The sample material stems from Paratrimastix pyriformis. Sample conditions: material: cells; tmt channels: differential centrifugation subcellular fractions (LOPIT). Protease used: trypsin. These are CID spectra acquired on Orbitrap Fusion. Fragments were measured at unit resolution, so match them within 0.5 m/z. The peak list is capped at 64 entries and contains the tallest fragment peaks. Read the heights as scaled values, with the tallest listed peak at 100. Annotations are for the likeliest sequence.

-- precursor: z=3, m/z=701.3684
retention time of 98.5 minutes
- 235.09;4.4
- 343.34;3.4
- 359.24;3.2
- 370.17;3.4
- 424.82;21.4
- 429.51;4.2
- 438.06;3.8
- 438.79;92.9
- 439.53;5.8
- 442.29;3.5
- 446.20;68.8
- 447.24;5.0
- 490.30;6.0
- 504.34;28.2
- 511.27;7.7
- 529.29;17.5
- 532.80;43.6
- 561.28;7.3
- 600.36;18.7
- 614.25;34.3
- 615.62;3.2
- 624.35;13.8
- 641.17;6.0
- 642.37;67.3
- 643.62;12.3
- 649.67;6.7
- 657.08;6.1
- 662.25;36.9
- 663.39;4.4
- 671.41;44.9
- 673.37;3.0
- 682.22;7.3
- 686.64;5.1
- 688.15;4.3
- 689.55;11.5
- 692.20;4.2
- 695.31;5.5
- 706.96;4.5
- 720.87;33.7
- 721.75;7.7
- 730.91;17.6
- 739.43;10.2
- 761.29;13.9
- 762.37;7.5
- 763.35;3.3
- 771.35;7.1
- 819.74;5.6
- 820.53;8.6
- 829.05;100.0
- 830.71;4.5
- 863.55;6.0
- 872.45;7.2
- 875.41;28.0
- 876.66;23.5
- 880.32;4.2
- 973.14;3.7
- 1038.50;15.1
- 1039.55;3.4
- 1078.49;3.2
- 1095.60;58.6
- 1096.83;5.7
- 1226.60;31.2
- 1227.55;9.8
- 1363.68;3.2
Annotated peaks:
b1: 343.34
y3: 359.24
b2: 442.29
y4: 446.20
y4 isotope: 447.24
b7++: 504.34
b3: 529.29
b8++: 532.80
y5: 561.28
b9++ or y11++: 614.25
b4-H2O: 624.35
b4: 642.37
y6: 662.25
y6 isotope: 663.39
b10++: 671.41
y12-H2O++: 673.37
y12++: 682.22
b11++: 720.87
y13++: 730.91
b5: 739.43
y7: 761.29
b12++: 771.35
b13++: 829.05
b14-H2O++: 863.55
b14++: 872.45
y8: 875.41
y16++: 880.32
y9: 1038.50
y9 isotope: 1039.55
y10: 1095.60
y11: 1226.60
y12: 1363.68
Putative peptide: [+229.1629]-LVSLPHMGYNVTDSPSR
Reliability: 0.99
Not ruled out: -
Mods: a TMT 6/10/11-plex tag on the N-terminus
Chemical formula: C89[13C]4H149N24[15N]O28S
Bond coverage: 14 of 16
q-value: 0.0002
From protein: Long chain acyl-CoA synthetase 7 (PAPYR_4319, A0ABQ8UPX8)
Residues: 526-542
Organism: Paratrimastix pyriformis
Observed mass: 2101.083 Da
Residues whose order the peaks leave open: P15-R17